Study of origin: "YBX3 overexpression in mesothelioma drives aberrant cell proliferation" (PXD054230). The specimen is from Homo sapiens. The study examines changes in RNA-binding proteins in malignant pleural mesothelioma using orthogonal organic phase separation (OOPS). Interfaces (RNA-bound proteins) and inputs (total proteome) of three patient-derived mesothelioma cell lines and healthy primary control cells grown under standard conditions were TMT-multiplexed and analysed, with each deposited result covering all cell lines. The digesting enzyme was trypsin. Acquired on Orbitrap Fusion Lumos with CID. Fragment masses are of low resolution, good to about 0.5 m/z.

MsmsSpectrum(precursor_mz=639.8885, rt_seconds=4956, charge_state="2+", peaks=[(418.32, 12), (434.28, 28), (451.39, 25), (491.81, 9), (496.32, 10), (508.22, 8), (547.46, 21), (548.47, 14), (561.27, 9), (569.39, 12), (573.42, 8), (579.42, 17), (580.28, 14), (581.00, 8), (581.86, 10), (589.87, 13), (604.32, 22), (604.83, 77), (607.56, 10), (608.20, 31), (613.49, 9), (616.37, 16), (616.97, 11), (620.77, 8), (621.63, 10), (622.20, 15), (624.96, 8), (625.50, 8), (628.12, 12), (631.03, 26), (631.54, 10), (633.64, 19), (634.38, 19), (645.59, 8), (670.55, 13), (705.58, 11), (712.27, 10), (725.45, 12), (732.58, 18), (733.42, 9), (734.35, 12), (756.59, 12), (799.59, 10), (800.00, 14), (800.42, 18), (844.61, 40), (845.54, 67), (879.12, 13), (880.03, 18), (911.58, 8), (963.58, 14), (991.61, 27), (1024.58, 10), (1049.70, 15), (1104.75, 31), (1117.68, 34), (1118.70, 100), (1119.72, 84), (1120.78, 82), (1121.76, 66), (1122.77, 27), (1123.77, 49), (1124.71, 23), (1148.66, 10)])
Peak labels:
| m/z | ion |
|---|---|
| 645.59 | y5+ |
| 732.58 | y6+ |
| 845.54 | y7+ |
| 434.28 | b1+ |
| 547.46 | b2+ |
| 634.38 | b3+ |
| 844.61 | b5+ |
| 991.61 | b6+ |
| 1104.75 | b7+ |
| 418.32 | y3-NH3+ |
| 616.37 | b3-H2O+ |
| 631.03 | parent-H2O++ |
| 733.42 | y6+ 13C |
Peptide candidates:
1) [TMTpro]-ELSPLFLR: 99%
PTMs: a TMTpro tag on the N-terminus
Theoretical neutral mass: 1277.7668 Da
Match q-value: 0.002
Observed mass: 1277.762 Da
Order taken from the database: P4-L5